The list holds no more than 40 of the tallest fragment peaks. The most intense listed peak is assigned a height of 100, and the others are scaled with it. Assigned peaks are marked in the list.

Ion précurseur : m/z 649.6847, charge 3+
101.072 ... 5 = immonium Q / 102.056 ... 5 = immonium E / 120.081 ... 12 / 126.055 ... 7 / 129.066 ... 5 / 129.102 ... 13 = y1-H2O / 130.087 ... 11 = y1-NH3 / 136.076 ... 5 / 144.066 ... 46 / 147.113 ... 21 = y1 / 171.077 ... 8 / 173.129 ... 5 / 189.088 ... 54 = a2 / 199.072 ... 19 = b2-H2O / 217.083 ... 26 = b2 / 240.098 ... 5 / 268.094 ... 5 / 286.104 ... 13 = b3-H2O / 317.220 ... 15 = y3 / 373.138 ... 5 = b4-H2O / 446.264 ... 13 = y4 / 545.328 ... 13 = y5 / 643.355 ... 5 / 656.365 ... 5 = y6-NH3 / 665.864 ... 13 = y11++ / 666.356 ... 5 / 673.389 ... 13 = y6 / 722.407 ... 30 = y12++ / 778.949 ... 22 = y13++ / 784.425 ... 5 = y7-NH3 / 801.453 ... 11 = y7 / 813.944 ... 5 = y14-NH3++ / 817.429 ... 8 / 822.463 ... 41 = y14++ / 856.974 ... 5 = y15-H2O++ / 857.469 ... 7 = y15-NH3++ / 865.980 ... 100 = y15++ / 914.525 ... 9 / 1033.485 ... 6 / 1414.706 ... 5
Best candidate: DTSSLLRMELQQVEGLK
P(correct): 99%
Modifications: none | Calculated monoisotopic mass: 1946.0143 Da | Precursor mass error: +9.2 ppm | Cleavages seen: 11 of 16 | Species: Homo sapiens | Measured neutral mass: 1946.032 Da | Order not fixed by the main ion series: D1-T2, R7-L10, G15-L16

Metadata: Organism: Homo sapiens. Conditions of this sample: method: Q Exactive, LC-MS/MS. enzyme=trypsin. Fragmentation was carried out by HCD.